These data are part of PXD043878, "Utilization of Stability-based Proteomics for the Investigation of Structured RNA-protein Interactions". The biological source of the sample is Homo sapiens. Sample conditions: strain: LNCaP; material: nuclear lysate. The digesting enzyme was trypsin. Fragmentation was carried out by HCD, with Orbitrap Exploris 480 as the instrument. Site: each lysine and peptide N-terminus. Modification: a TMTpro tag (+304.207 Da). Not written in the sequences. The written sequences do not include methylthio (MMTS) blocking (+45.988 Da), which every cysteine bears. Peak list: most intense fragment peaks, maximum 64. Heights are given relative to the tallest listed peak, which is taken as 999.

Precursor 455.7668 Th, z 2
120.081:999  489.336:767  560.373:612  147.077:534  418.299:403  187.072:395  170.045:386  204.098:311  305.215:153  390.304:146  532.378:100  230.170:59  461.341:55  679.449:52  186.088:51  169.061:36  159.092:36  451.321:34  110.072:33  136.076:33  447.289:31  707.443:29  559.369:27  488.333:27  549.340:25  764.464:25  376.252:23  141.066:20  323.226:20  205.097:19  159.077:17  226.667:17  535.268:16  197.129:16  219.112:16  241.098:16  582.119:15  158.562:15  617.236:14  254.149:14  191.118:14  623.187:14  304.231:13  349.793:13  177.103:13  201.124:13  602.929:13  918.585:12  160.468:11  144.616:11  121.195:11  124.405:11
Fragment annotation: none
Candidate sequences: unknown
Precursor neutral mass: 909.519 Da